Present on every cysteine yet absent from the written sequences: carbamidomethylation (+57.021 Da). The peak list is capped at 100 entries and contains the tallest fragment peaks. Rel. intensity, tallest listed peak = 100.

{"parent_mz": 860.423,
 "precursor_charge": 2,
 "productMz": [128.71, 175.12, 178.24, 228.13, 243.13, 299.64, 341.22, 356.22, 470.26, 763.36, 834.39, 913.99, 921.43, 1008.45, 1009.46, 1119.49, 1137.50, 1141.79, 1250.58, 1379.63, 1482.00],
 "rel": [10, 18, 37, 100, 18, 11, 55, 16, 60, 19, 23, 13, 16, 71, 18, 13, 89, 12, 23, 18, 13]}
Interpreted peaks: {"y1 +R": 175.12, "y7": 763.36, "y8 +A": 834.39, "y9 +S": 921.43, "y10 +S": 1008.45, "y11 +E": 1137.50, "y12 +L": 1250.58, "y13 +E": 1379.63, "b2 +(+43.01)-AL": 228.13, "b3 +L": 341.22, "b4 +E": 470.26, "y11-H2O": 1119.49, "int LE": 243.13, "int LLE": 356.22}
First choice: (+43.01)-ALLELESSASSDEAVR (fairly high, 85%); else something unlisted (very low, 15%)
Matched intensity: 83%
Backbone bonds with an ion: 9 of 15
Taxon: Trichoplusia ni
Stretches of unproven order: A1-L2, S10-V15

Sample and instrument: The study covers Spodoptera frugiperda and Trichoplusia ni. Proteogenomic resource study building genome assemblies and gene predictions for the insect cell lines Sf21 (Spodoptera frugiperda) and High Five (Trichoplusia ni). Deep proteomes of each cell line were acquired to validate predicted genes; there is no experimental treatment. Conditions of this sample: strain: High Five; material: cells; extract: tryptic peptides, high pH reversed-phase prefractionated; method: MaxQuant Andromeda peak list, HCD FTMS. Proteolysis was carried out with trypsin. The peak lists were processed by MaxQuant, which moves fragments of known charge to their 1+ m/z.